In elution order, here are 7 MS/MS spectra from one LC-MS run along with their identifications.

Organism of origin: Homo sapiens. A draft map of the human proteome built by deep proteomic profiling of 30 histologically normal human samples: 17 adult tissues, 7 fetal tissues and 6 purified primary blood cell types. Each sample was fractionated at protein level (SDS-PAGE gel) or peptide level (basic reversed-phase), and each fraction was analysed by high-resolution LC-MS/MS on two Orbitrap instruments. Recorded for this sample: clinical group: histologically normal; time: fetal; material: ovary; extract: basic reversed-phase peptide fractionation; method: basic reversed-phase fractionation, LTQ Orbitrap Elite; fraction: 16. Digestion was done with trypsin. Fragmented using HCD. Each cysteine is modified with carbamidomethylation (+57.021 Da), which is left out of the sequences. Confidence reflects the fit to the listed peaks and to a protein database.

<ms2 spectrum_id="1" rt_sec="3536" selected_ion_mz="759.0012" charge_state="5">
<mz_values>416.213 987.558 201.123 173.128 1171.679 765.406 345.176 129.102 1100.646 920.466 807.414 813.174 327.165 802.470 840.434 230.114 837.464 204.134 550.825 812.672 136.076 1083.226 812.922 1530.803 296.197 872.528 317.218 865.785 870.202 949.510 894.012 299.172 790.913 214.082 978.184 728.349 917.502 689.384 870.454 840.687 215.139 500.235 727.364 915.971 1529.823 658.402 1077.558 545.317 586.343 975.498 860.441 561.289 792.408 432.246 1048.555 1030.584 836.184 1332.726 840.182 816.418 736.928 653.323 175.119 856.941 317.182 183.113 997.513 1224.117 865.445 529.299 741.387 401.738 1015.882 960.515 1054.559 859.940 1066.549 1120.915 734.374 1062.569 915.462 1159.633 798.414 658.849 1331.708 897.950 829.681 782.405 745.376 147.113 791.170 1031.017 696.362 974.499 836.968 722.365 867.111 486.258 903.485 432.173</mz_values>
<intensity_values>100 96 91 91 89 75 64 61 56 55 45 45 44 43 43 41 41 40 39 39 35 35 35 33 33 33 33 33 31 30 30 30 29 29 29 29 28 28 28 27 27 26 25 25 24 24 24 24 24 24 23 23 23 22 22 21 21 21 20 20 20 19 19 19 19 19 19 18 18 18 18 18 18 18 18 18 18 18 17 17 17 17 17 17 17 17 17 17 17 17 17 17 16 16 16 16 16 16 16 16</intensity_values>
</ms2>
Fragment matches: {"y1 +K": 147.11, "y2 +G": 204.13, "y3 +I": 317.22, "y4 +D": 432.25, "y5 +E": 561.29, "y6 +K": 689.38, "y7 +L": 802.47, "y7^2": 401.74, "y8 +D": 917.50, "y9 +I": 1030.58, "y10 +E": 1159.63, "y12 +TA": 1331.71, "y14 +PT": 1529.82, "y14^2": 765.41, "y24^3": 865.79, "y25^3 +I": 903.49, "y27^3 +SH": 978.18, "y28^3 +I": 1015.88, "y30^3 +SD": 1083.23, "b2 +LS": 201.12, "b7": 745.38, "b20^2": 1062.57, "y1-H2O": 129.10, "b2-H2O": 183.11, "b3-H2O": 296.20, "b7-H2O": 727.36, "b7-NH3": 728.35, "b8-H2O": 840.43, "a2": 173.13, "internal TQSD": 432.17, "internal DLKE": 486.26, "internal PTTAE": 500.24}
Candidates:
1. LSLTQSDISHIGSMRVEGIVHPTTAEIDLKEDIGK at M+1, probability 90%
Modifications: none
Share of listed intensity explained: 34%
Source protein: Core histone macro-H2A.2 (MACROH2A2, Q9P0M6)
Taxon: Homo sapiens

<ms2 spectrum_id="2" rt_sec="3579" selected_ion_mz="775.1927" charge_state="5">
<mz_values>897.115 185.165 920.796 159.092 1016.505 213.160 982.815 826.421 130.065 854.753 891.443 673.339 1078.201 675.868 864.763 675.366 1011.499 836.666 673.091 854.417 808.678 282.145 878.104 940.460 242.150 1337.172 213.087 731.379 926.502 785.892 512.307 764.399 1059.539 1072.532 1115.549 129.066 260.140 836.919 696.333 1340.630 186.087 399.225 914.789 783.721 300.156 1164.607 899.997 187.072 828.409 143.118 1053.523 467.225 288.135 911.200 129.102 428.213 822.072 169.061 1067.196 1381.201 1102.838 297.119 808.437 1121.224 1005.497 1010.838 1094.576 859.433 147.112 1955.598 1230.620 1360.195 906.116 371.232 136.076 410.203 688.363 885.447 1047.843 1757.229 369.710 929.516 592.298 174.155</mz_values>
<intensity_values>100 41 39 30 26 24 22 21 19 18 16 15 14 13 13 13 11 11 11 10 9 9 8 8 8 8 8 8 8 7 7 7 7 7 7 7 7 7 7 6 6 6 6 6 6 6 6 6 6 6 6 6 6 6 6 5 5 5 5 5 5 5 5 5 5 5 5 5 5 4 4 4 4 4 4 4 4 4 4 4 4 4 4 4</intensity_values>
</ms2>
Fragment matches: {"y1 +K": 147.11, "y6": 808.44, "y10^2": 675.37, "y16^3": 688.36, "y17^3 +E": 731.38, "y18^3 +V": 764.40, "y19^3 +W": 826.42, "y20^3 +D": 864.76, "y21^3 +P": 897.12, "y22^3 +A": 920.80, "y23^3 +W": 982.82, "y24^3 +T": 1016.51, "y26^3 +GQ": 1078.20, "b2 +LV": 213.16, "b4 +EG": 399.23, "b5 +L": 512.31, "b9": 926.50, "y1-H2O": 129.10, "y19-NH3^2": 1230.62, "b10-H2O": 1094.58, "a2": 185.17, "a4": 371.23, "internal EG-H2O": 169.06, "internal QG": 186.09, "internal EG": 187.07, "internal PD": 213.09, "internal LQ": 242.15, "internal TW-CO": 260.14, "internal EGL-H2O": 282.15, "internal TW": 288.14, "internal EGL": 300.16, "internal EGLQ": 428.21, "Imm-W": 159.09, "y10^2 iso1": 675.87}
Candidates:
1. LVEGLQGQTWAPDWVEELREADRQKEQTFREK, probability 99%
Modifications: none
Share of listed intensity explained: 59%
Source protein: 2-hydroxyacyl-CoA lyase 2 (ILVBL, A1L0T0)
Taxon: Homo sapiens

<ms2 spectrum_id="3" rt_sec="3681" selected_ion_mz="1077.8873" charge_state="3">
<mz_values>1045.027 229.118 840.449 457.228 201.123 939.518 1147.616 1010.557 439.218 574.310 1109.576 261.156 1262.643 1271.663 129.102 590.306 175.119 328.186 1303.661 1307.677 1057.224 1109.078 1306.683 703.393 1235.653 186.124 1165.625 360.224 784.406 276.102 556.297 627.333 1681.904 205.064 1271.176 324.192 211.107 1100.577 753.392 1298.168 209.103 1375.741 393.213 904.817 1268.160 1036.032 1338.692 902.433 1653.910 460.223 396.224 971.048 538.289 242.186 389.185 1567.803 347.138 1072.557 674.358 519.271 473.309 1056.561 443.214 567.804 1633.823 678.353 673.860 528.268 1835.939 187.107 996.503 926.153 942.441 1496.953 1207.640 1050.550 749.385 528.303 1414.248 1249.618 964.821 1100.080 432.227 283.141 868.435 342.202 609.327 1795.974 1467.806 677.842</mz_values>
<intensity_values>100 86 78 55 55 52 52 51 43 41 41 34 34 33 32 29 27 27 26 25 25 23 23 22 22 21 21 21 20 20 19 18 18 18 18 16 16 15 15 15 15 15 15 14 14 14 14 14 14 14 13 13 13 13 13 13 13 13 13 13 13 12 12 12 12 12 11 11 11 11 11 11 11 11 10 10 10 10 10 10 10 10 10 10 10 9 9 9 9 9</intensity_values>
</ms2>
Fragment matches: {"y1 +R": 175.12, "y4 +CIA": 519.27, "y5 +A": 590.31, "y6 +L": 703.39, "y7 +H": 840.45, "y8 +V": 939.52, "y9 +A": 1010.56, "y10 +H": 1147.62, "y10^2": 574.31, "y11 +D": 1262.64, "y12 +I": 1375.74, "y14 +EE": 1633.82, "y18^2": 996.50, "y19^2 +P": 1045.03, "y20^2 +K": 1109.08, "y21^2 +I": 1165.63, "y25^2": 1338.69, "b2 +EV": 229.12, "b3 +L": 342.20, "b4 +D": 457.23, "b5 +V": 556.30, "b6 +A": 627.33, "b9 +AGM[Oxidation]": 902.43, "y19-H2O^2": 1036.03, "y20-H2O^2": 1100.08, "y20-NH3^2": 1100.58, "y25-CH4SO^2": 1306.68, "b2-H2O": 211.11, "b3-H2O": 324.19, "b4-H2O": 439.22, "b5-H2O": 538.29, "b6-H2O": 609.33, "a2": 201.12, "a5": 528.30, "parent-CH4SO^3": 1056.56, "internal GM[Oxidation]": 205.06, "internal HA": 209.10, "internal IK": 242.19, "internal AGM[Oxidation]": 276.10, "internal VLD": 328.19, "internal AAGM[Oxidation]": 347.14, "internal AGM[Oxidation]I": 389.19, "y20^2 iso1": 1109.58}
Candidates:
1. EVLDVAAGM[Oxidation]IKPGVTTEEIDHAVHLACIAR, probability 99%
Modifications: oxidation on M9
Share of listed intensity explained: 63%
Source protein: Methionine aminopeptidase 1 (METAP1, P53582)
Taxon: Homo sapiens

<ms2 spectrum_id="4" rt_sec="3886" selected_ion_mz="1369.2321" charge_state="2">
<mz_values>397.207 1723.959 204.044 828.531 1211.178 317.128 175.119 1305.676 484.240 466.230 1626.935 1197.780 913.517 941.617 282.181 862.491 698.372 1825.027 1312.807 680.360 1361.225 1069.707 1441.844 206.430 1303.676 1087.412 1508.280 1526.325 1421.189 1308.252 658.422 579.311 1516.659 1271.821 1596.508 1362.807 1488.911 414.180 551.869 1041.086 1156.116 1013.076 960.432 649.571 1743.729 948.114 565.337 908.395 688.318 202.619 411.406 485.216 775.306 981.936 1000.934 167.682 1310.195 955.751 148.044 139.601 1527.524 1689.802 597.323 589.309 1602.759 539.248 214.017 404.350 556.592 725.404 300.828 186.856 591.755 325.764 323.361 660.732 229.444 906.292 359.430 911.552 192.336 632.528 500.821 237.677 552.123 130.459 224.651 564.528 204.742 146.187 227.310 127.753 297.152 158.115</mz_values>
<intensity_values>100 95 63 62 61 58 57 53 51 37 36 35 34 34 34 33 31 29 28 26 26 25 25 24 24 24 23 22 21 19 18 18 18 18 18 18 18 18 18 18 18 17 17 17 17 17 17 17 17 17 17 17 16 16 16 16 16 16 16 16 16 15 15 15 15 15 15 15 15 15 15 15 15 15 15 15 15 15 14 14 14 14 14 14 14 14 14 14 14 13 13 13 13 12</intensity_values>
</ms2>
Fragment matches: {"y1 +R": 175.12, "y5": 658.42, "y7 +GI": 828.53, "y8 +I": 941.62, "y9 +K": 1069.71, "y10 +Q": 1197.78, "y11 +D": 1312.81, "y12 +E": 1441.84, "y14 +AN": 1626.94, "y15 +P": 1723.96, "y15^2": 862.49, "y16 +T": 1825.03, "y18^2 +SL": 1013.08, "y22^2": 1211.18, "b1 +[Carbamyl]-C": 204.04, "b2 +I": 317.13, "b3 +P": 414.18, "b4 +A": 485.22, "internal IPA": 282.18, "internal PALD": 397.21, "internal PALDS": 484.24, "internal PALDSL": 597.32}
Candidates:
1. [Carbamyl]-CIPALDSLTPANEDQKIGIEIIKR, probability 99%
Modifications: carbamylation on the N-terminus
Share of listed intensity explained: 42%
Source protein: 60 kDa heat shock protein, mitochondrial (HSPD1, P10809)
Taxon: Homo sapiens

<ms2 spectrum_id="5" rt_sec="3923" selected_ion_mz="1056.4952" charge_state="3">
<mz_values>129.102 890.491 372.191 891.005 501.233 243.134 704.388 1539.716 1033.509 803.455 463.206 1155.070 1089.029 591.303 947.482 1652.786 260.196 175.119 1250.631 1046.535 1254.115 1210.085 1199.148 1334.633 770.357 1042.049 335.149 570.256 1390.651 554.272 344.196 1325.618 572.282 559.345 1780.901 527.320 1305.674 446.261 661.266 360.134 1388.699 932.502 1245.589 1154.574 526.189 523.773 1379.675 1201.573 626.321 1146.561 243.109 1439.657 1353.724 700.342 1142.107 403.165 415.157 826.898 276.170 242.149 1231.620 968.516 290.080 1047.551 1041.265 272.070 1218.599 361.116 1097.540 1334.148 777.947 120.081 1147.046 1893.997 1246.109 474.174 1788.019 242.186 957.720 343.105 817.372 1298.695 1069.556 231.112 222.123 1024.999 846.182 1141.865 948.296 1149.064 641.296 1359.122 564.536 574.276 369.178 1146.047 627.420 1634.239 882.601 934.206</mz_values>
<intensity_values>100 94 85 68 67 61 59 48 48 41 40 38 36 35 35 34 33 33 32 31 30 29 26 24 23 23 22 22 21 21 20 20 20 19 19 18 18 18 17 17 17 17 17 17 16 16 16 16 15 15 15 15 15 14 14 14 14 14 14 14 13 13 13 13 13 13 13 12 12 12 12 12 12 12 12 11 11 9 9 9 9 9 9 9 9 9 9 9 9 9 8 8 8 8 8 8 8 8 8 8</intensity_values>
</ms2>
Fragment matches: {"y1 +R": 175.12, "y2 +C": 335.15, "y3 +Q": 463.21, "y4 +K": 591.30, "y5 +L": 704.39, "y6 +V": 803.46, "y7 +E": 932.50, "y8 +N": 1046.54, "y8^2": 523.77, "y10 +GF": 1250.63, "y11 +E": 1379.68, "y12 +C": 1539.72, "y12^2": 770.36, "y13 +L": 1652.79, "y13^2": 826.90, "y14 +K": 1780.90, "y15^2 +I": 947.48, "y17^2 +GD": 1033.51, "y18^2 +Q": 1097.54, "y19^2 +N": 1154.57, "y20^2 +Q": 1218.60, "y21^2 +A": 1254.12, "b3 +[Gln->pyro-Glu]-QFL": 372.19, "b4 +E": 501.23, "b5 +C": 661.27, "y4-NH3": 574.28, "y17-NH3^2": 1025.00, "y18-NH3^2": 1089.03, "y19-NH3^2": 1146.05, "y20-NH3^2": 1210.09, "y21-NH3^2": 1245.59, "y22-NH3^2": 1325.62, "a2": 231.11, "a3": 344.20, "internal IK": 242.19, "internal QN": 243.11, "internal LE": 243.13, "internal EC-H2O": 272.07, "internal EC": 290.08, "internal ECA-H2O": 343.11, "internal CAQ": 360.13, "internal ECA": 361.12, "internal LEC": 403.17, "internal NQGD": 415.16, "internal CAQN": 474.17, "Imm-F": 120.08, "y19^2 iso1": 1155.07}
Candidates:
1. [Gln->pyro-Glu]-QFLECAQNQGDIKLCEGFNEVLKQCR, probability 99%
Modifications: cyclisation to pyroglutamate on the N-terminus
Share of listed intensity explained: 56%
Source protein: Coiled-coil-helix-coiled-coil-helix domain-containing protein 2 (CHCHD2, Q9Y6H1)
Taxon: Homo sapiens

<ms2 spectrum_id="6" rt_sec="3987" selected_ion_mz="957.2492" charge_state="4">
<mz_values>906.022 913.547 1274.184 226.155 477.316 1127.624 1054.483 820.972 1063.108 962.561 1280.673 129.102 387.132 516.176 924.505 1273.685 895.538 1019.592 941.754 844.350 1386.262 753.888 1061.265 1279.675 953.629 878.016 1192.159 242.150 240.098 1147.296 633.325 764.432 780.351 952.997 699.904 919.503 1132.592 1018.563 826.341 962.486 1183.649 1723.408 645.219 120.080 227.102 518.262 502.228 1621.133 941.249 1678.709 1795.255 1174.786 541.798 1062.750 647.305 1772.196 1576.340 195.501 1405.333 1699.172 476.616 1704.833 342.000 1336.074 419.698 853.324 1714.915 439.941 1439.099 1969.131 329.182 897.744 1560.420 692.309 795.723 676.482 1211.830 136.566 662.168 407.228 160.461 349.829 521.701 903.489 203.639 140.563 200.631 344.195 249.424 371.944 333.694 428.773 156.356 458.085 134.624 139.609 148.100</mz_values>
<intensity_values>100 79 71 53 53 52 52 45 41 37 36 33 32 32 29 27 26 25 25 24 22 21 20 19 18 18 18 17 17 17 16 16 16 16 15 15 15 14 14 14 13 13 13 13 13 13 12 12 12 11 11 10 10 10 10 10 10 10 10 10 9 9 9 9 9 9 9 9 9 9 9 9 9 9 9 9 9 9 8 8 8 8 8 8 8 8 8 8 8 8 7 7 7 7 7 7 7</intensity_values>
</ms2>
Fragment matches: {"y8": 953.63, "y8^2": 477.32, "y13^2": 699.90, "y14^2 +E": 764.43, "y15^2 +L": 820.97, "y17^2 +GL": 906.02, "y18^2 +L": 962.56, "y19^2 +N": 1019.59, "y20^2 +S": 1063.11, "y21^2 +E": 1127.62, "y22^2 +E": 1192.16, "y23^2 +Y": 1273.69, "y25^2 +PK": 1386.26, "y25^3": 924.51, "b11": 1280.67, "y22-NH3^2": 1183.65, "b2-NH3": 240.10, "parent-NH3^4": 953.00, "internal EKA": 329.18, "internal PKYE": 518.26, "internal PKYEE": 647.31, "y23^2 iso1": 1274.18}
Candidates:
1. QQMEEKAPLPKYEESNLGLLESSVGDSRLPLVLR, probability 90%
Modifications: none
Share of listed intensity explained: 39%
Source protein: Actin-histidine N-methyltransferase (SETD3, Q86TU7)
Taxon: Homo sapiens

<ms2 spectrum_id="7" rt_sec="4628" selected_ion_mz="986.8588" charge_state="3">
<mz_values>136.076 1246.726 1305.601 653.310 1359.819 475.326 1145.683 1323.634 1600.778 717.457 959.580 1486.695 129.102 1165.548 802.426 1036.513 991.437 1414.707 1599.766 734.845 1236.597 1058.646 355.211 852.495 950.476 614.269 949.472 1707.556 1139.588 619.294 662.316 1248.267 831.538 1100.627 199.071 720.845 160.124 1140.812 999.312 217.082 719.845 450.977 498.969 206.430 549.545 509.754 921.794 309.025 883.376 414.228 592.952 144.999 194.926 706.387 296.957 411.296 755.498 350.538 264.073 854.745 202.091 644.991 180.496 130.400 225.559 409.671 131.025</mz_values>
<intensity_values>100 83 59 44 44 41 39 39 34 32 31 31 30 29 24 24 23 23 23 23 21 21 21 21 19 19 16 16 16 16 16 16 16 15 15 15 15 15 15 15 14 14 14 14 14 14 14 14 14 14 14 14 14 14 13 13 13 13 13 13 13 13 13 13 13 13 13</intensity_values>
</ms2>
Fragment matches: {"y4": 475.33, "y6 +LE": 717.46, "y8 +EL": 959.58, "y9 +V": 1058.65, "y10 +S": 1145.68, "y11 +T": 1246.73, "y12 +I": 1359.82, "b7": 706.39, "b9 +NE": 949.47, "b10 +S": 1036.51, "b11 +E": 1165.55, "b12 +A": 1236.60, "b13 +S": 1323.63, "b13^2": 662.32, "b14 +Y": 1486.70, "b15 +L": 1599.77, "y1-H2O": 129.10, "b8-H2O": 802.43, "b10-H2O^2": 509.75, "b13-H2O": 1305.60, "b13-H2O^2": 653.31, "b14-H2O^2": 734.85, "internal ES-H2O": 199.07, "internal ES": 217.08, "Imm-Y": 136.08, "b9 iso1": 950.48, "b15 iso1": 1600.78}
Candidates:
1. EAVVHGLNESEASYLITSVELLESKLK, probability 99%
Modifications: none
Share of listed intensity explained: 60%
Source protein: Long-chain-fatty-acid--CoA ligase 4 (ACSL4, O60488)
Taxon: Homo sapiens